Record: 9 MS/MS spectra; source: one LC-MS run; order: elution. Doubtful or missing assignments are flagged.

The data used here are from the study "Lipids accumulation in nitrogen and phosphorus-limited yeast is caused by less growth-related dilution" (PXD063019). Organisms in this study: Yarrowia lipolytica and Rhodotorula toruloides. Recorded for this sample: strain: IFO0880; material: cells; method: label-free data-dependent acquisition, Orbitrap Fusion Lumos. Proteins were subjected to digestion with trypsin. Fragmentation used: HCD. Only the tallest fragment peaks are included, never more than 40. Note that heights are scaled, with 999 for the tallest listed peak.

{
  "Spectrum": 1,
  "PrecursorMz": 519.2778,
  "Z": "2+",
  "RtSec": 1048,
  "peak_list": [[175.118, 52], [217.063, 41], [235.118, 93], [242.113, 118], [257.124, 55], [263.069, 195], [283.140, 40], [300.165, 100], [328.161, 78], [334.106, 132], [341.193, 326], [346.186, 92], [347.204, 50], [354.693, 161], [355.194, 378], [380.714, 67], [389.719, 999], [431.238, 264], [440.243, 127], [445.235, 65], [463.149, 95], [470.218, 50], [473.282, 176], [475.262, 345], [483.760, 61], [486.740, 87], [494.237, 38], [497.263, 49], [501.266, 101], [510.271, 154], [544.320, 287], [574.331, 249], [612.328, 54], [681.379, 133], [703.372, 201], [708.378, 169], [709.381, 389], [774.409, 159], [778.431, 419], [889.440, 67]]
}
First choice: ASTPHAGLGAR (0.99)
Monoisotopic mass: 1036.5414 Da; Backbone bonds with an ion: 7 of 10; Stretches of unproven order: G7-A10
Ion assignments: 175.12 = y1, 235.12 = int PH, 242.11 = b3-H2O, 283.14 = b6^2, 341.19 = y7^2, 389.72 = y8^2, 431.24 = y9-H2O^2, 440.24 = y9^2, 473.28 = y5, 483.76 = y10^2, 494.24 = b5, 510.27 = p-H2O^2, 544.32 = y6, 681.38 = y7, 778.43 = y8

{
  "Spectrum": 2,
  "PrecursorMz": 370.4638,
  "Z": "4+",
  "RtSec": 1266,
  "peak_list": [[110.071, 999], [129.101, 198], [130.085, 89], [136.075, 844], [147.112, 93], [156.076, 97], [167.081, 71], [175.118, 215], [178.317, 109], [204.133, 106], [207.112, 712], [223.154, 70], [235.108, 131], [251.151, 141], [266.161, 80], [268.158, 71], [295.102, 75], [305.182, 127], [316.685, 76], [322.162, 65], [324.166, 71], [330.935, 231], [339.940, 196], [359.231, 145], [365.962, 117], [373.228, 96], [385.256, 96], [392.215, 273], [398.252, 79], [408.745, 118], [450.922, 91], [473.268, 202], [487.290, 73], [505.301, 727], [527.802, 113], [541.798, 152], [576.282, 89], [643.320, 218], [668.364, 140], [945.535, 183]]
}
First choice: HLRQPLAEHLHK (0.99)
Monoisotopic mass: 1477.8266 Da; Backbone bonds with an ion: 9 of 11; Stretches of unproven order: H1-L2, L10-H11
Ion assignments: 110.07 = imm(H), 129.10 = y1-H2O, 130.09 = y1-NH3, 147.11 = y1, 204.13 = b3^2, 223.15 = a2, 251.15 = b2, 266.16 = y2-H2O, 268.16 = b4^2, 316.69 = b5^2, 365.96 = p-H2O^4, 373.23 = b6^2, 398.25 = int LRQ, 408.75 = b7^2, 473.27 = b8^2, 541.80 = b9^2, 945.54 = b8

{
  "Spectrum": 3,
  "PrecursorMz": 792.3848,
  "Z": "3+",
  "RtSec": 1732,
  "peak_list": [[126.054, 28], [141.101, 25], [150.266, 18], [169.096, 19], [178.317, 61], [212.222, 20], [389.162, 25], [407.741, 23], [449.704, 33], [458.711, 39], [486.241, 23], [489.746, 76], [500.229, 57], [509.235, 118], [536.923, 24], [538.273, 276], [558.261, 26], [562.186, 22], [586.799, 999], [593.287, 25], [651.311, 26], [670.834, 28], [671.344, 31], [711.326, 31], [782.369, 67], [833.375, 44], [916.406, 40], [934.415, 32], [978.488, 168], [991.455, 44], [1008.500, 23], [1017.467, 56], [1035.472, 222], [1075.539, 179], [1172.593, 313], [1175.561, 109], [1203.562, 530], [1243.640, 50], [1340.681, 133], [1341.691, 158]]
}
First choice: SRASEAGSSTTPAPPPVASSSSSTR (0.90)
Monoisotopic mass: 2374.1361 Da; Backbone bonds with an ion: 9 of 24; Stretches of unproven order: S1-S9, P16-V17, S19-R25
Ion assignments: 141.10 = int PA-CO, 169.10 = int PA, 458.71 = b10-H2O^2, 489.75 = y10^2, 509.24 = b11-H2O^2, 538.27 = y11^2, 586.80 = y12^2, 711.33 = y7, 782.37 = y8, 833.38 = b9, 916.41 = b10-H2O, 934.42 = b10, 978.49 = y10, 1017.47 = b11-H2O, 1035.47 = b11, 1075.54 = y11, 1172.59 = y12, 1175.56 = a13, 1203.56 = b13, 1243.64 = y13, 1340.68 = y14, 1341.69 = y14 13C

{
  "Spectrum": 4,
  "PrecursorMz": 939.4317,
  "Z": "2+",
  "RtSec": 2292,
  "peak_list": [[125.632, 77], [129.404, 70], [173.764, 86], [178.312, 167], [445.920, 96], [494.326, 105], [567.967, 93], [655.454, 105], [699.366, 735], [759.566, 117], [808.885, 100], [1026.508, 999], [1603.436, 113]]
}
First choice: YMGEQSGVPTEPPEQTK (0.60)
Ion assignments: 699.37 = y6, 1026.51 = y9

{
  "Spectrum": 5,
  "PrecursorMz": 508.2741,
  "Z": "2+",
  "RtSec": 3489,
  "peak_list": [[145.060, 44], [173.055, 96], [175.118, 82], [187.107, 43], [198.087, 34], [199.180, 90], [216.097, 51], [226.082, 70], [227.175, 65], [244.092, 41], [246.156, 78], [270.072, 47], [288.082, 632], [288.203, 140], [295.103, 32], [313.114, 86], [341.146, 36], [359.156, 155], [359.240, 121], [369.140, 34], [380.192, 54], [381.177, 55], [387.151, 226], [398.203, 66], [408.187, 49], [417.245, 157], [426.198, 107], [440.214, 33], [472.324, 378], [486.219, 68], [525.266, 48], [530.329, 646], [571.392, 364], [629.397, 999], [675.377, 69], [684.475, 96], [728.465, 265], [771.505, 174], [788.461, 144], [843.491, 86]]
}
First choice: DGDVVLELR (0.99)
Monoisotopic mass: 1014.5346 Da; Backbone bonds with an ion: 7 of 8; Stretches of unproven order: D1-G2
Ion assignments: 145.06 = a2, 173.06 = b2, 175.12 = y1, 270.07 = b3-H2O, 288.08 = b3, 288.20 = y2, 359.16 = a4, 369.14 = b4-H2O, 387.15 = b4, 417.25 = y3, 486.22 = b5, 530.33 = y4, 629.40 = y5, 728.47 = y6, 843.49 = y7

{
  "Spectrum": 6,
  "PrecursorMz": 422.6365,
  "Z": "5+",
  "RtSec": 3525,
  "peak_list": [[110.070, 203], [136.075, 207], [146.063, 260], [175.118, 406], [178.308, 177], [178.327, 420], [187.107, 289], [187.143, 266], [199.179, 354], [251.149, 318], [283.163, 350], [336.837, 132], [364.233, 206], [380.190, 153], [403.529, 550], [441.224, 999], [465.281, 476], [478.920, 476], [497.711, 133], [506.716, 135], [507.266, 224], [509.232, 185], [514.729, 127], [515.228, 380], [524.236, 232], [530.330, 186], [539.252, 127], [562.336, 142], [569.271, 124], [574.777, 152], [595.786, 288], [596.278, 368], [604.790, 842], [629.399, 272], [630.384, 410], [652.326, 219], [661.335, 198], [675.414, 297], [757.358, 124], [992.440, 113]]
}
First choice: IHLTPLLLAEGDRDAYRR (0.99)
Monoisotopic mass: 2108.1491 Da; Backbone bonds with an ion: 11 of 17; Taxon: Rhodotorula toruloides; Stretches of unproven order: I1-H2, G11-D14, A15-R17
Ion assignments: 110.07 = imm(H), 136.08 = imm(Y), 175.12 = y1, 251.15 = b2, 283.16 = y4^2, 336.84 = y8^3, 364.23 = b3, 403.53 = y10^3, 441.22 = y11^3, 465.28 = b4, 478.92 = y12^3, 562.34 = b5, 569.27 = y9^2, 595.79 = y10-H2O^2, 596.28 = y10-NH3^2, 604.79 = y10^2, 652.33 = y11-H2O^2, 661.34 = y11^2, 675.41 = b6

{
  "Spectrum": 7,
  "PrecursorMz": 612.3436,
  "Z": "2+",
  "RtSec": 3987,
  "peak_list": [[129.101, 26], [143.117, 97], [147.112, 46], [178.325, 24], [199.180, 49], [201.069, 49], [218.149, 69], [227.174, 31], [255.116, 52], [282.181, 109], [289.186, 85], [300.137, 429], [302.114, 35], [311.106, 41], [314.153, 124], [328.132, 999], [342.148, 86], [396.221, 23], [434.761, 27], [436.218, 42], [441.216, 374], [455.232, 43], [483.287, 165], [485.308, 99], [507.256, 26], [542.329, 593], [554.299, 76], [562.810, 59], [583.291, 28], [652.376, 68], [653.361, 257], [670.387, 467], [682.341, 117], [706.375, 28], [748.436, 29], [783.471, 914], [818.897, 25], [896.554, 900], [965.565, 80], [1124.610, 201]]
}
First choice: VC(+125.05)ILQGPVAAK (0.99)
Monoisotopic mass: 1222.6744 Da; Backbone bonds with an ion: 9 of 10; Stretches of unproven order: P7-V8
Ion assignments: 129.10 = y1-H2O, 147.11 = y1, 199.18 = int IL-CO, 218.15 = y2, 227.17 = int IL, 289.19 = y3, 300.14 = a2, 314.15 = int C(+125.05)I-CO, 328.13 = b2, 342.15 = int C(+125.05)I, 396.22 = int LQGP, 441.22 = b3, 455.23 = int C(+125.05)IL, 485.31 = y5, 542.33 = y6, 554.30 = b4, 562.81 = y10^2, 583.29 = int C(+125.05)ILQ, 653.36 = y7-NH3, 670.39 = y7, 783.47 = y8, 896.55 = y9, 1124.61 = y10

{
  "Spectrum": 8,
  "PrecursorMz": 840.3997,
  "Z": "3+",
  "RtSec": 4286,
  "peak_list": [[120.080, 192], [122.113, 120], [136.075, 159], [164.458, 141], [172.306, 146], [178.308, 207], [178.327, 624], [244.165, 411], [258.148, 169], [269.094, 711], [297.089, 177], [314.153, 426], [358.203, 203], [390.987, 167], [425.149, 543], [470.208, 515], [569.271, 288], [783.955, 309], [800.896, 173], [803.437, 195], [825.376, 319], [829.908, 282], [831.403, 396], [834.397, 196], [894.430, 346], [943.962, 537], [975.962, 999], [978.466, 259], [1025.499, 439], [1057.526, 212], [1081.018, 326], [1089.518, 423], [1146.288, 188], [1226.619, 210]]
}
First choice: C(+125.05)IQVYEGHTHYIM(+15.99)NLAFNPK (0.90)
Monoisotopic mass: 2518.1773 Da; Backbone bonds with an ion: 9 of 19; Stretches of unproven order: C1-I2, G7-H10, Y11-M13, N14-F17, P19-K20
Ion assignments: 120.08 = imm(F), 136.08 = imm(Y), 244.17 = y2, 314.15 = a2, 358.20 = y3, 470.21 = b3, 569.27 = b4, 803.44 = y7, 829.91 = y14^2, 834.40 = p-H2O^3, 894.43 = y15^2, 943.96 = y16-CH4SO^2, 975.96 = y16^2, 1025.50 = y17^2, 1057.53 = y18-CH4SO^2, 1081.02 = y18-NH3^2, 1089.52 = y18^2, 1226.62 = y10

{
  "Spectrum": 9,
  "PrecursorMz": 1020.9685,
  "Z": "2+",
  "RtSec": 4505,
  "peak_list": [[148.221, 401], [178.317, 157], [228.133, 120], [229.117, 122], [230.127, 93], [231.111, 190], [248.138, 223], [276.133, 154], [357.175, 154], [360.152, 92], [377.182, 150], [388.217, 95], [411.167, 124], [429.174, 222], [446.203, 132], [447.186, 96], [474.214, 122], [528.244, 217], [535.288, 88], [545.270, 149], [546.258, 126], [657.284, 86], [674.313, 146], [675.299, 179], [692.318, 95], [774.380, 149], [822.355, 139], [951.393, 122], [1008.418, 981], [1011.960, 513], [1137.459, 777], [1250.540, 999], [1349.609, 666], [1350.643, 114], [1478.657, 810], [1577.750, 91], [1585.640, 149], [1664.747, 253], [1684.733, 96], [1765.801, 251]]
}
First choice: QFTSVEVLEGENSFAC(+125.05)R (0.99)
Monoisotopic mass: 2039.9259 Da; Backbone bonds with an ion: 10 of 16; Stretches of unproven order: Q1-F2, S4-V5, N12-F14, A15-R17
Ion assignments: 229.12 = int VE, 248.14 = a2, 276.13 = b2, 360.15 = b3-NH3, 377.18 = b3, 446.20 = b4-H2O, 447.19 = b4-NH3, 474.21 = y3, 545.27 = b5-H2O, 546.26 = b5-NH3, 674.31 = b6-H2O, 675.30 = y11^2, 692.32 = b6, 822.36 = y6, 951.39 = y7, 1008.42 = y8, 1011.96 = p-H2O^2, 1137.46 = y9, 1250.54 = y10, 1349.61 = y11, 1478.66 = y12, 1664.75 = y14, 1765.80 = y15